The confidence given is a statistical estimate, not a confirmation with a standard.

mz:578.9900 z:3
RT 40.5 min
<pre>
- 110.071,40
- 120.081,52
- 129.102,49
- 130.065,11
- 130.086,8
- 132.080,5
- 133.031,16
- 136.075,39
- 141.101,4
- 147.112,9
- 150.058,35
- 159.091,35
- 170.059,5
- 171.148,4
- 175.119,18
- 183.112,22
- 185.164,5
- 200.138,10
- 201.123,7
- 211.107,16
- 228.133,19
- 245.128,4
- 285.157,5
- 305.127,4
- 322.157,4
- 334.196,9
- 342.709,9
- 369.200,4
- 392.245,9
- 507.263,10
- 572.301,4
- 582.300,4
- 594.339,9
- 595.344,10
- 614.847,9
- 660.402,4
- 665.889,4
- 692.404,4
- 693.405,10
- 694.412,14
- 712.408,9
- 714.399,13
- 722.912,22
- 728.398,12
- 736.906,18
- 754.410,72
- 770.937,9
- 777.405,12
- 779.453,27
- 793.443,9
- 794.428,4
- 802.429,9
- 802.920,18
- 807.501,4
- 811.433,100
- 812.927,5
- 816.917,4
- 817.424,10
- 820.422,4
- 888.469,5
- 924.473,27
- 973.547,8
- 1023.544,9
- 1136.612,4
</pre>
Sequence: LNSQRLVFNRPFLM
ID confidence: 0.99
Elemental formula: C79H127N23O19S | Calculated monoisotopic mass: 1733.9399 Da | Precursor error: +4.7 ppm | Matched intensity: 48% | Bonds covered: 8 of 13 | Organism: Homo sapiens | Order not shown by the fragments: S3-L6, N9-R10, P11-F12
Explained peaks: 120.081 [F immonium]; 150.058 [y1]; 200.138 [a2]; 211.107 [b2-NH3]; 228.133 [b2]; 245.128 [int(PF)]; 507.263 [y4]; 582.300 [b5-NH3]; 614.847 [b10++]; 712.408 [b6]; 728.398 [b12-NH3++]; 736.906 [b12++]; 754.410 [y12++]; 777.405 [y6]; 793.443 [b13++]; 802.429 [y13-H2O++]; 802.920 [y13-NH3++]; 811.433 [y13++]; 924.473 [y7]; 1023.544 [y8]

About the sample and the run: The origin of the sample is Homo sapiens. Recorded for this sample: material: urine; clinical group: healthy; extract: protein fraction (ultrafiltration retentate, digested); fraction: fraction 7-9; method: LC-MS/MS, Q Exactive. Peptide fragmentation: HCD.